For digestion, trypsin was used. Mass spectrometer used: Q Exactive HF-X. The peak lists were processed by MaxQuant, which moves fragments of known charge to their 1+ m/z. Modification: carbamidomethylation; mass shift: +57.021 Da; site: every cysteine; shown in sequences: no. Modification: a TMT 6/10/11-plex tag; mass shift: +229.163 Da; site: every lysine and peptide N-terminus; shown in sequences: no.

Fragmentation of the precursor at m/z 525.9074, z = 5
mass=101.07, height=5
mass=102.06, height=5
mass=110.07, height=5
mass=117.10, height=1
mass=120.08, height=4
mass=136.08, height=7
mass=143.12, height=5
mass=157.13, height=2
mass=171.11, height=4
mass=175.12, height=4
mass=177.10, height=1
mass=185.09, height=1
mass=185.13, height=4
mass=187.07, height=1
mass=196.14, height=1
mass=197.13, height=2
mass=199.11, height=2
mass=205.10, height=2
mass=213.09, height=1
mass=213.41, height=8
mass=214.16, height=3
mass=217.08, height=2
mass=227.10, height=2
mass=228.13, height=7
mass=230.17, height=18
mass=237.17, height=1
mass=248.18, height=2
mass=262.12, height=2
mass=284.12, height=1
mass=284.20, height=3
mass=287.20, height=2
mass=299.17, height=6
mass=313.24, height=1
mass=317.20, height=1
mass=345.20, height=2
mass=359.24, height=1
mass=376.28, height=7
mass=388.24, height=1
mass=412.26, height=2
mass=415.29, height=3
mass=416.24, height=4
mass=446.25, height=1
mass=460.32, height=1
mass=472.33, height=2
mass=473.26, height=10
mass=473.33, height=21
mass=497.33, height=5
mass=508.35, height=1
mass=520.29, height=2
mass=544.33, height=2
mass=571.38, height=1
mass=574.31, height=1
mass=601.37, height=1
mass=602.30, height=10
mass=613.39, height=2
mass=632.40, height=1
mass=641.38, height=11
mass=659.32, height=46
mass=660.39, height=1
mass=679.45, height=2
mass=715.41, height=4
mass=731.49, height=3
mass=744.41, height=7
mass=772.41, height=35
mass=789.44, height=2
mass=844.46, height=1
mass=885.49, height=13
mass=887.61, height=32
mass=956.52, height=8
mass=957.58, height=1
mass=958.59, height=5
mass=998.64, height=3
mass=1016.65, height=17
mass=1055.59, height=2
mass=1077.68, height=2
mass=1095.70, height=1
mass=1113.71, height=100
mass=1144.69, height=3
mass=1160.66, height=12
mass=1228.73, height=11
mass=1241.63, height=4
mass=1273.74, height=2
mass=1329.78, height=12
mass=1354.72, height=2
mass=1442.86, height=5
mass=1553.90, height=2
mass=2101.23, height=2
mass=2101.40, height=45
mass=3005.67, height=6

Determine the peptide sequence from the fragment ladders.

Since the precursor at m/z 525.9074 has charge 5+, its neutral mass is 2624.501 Da.

y ladder, starting at 19.018 for water plus a proton, read from the C-terminus:
y1 376.28: +357.26 = K(+229.16)
y2 473.33: +97.05 = P
y4 887.61: +414.28 = a gap that fits G + K(+229.16) (order open)
y5 1016.65: +129.04 = E
y6 1113.71: +97.06 = P
y7 1228.73: +115.02 = D
y8 1329.78: +101.05 = T
y9 1442.86: +113.08 = L/I
From the final y ion to the whole peptide (MH+): 1182.65 = unidentified residues

b series, read from the N-terminus, beginning at a proton (1.007):
b1 345.20: +344.19 = D with the terminal +229.16
b2 416.24: +71.04 = A
b3 473.26: +57.02 = G
b4 602.30: +129.04 = E
b5 659.32: +57.02 = G
b6 772.41: +113.09 = L/I
b7 885.49: +113.08 = L/I
b8 956.52: +71.03 = A
b9 1055.59: +99.07 = V

The complement of y 1442.86 lies 128.07 from b 1055.59: Q

Result: DAGEGLLAVQLTDPE[414.28 Da]PK, incomplete where a mass is shown. Mass does not tell L from I, so L stands for either.

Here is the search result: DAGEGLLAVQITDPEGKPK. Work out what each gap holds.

GK(+229.16) accounts for the 414.28 gap (calc. 414.279).
Peptide mass: 2624.499 Da (calculated).

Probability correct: 99%
Peak identities:
Q immonium	101.07
E immonium	102.06
int(GL-28)	143.12
int(LA-28)	157.13
int(GL)	171.11
int(DP-28)	185.09
int(LA)	185.13
int(GE)	187.07
int(PE-28)	199.11
int(DP)	213.09
int(TD)	217.08
int(PE)	227.10
int(VQ)	228.13
intact tag	230.17
y2(2+)	237.17
int(PEG)	284.12
int(GLL)	284.20
int(AVQ)	299.17
a1	317.20
b1	345.20
y1	376.28
a2	388.24
int(LAVQ)	412.26
int(GK)	415.29
b2	416.24
b3	473.26
y2	473.33
int(EGK)	544.33
a4	574.31
b4	602.30
int(PEGK)	641.38
b5	659.32
a6	744.41
b6	772.41
b7	885.49
y4	887.61
b8	956.52
y5-18	998.64
y5	1016.65
b9	1055.59
y6-18	1095.70
y6	1113.71
y7	1228.73
y8	1329.78
y9	1442.86
y10-17	1553.90